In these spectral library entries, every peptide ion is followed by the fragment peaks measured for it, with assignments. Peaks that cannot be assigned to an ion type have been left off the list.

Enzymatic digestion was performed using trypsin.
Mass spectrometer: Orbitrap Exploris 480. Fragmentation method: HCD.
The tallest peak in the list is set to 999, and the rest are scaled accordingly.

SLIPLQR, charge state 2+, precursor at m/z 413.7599
158.092	49	y(1)-NH3
173.128	419	a(2)
175.119	349	y(1)
201.123	547	b(2)
257.160	207	y(4)++
416.261	47	y(3)
496.287	49	y(4)-NH3
513.314	999	y(4)
626.399	208	y(5)
Conf.: strong, 95%

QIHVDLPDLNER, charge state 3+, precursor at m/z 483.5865
110.071	195	immonium H
175.119	687	y(1)
225.122	179	b(2)-NH3
242.150	999	b(2)
288.150	185	b(5)-H2O++
372.191	808	y(6)++
418.201	257	y(3)
531.283	336	y(4)
575.294	233	b(5)-H2O
576.280	316	b(5)-NH3
593.306	275	b(5)
646.314	574	y(5)
689.366	297	b(6)-NH3
706.384	312	b(6)
743.365	387	y(6)
Conf.: very strong, 99%

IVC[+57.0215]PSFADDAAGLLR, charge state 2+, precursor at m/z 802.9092
120.081	134	immonium F
133.043	637	immonium C(cam)
175.119	128	y(1)
185.165	487	a(2)
213.159	338	b(2)
345.121	84	int(C[+57.0215]PS)
373.190	311	b(3)
600.387	109	y(6)
616.817	280	y(12)++
687.827	94	y(13)-H2O++
688.328	108	y(13)-NH3++
696.834	450	y(13)++
697.334	494	y(13)++ isotope
715.414	121	y(7)
793.901	74	precursor-H2O++
830.430	182	y(8)
901.471	331	y(9)
1048.537	197	y(10)
1135.574	180	y(11)
1232.626	999	y(12)
1392.667	133	y(13)
Conf.: very strong, 99%

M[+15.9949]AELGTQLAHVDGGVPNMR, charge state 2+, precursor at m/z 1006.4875
175.118	247	y(1)
219.079	98	b(2)
348.121	98	b(3)
517.255	279	y(4)
730.365	218	y(7)
845.394	206	y(8)
897.442	88	y(17)++
944.468	149	y(9)
974.487	999	precursor-CH4SO++
1081.516	246	y(10)
1152.563	235	y(11)
1265.635	105	y(12)
1266.644	111	y(12) isotope
1282.619	104	b(12)
1495.723	102	b(15)
1496.728	102	b(15) isotope
1551.773	91	y(15)
Conf.: very strong, 99%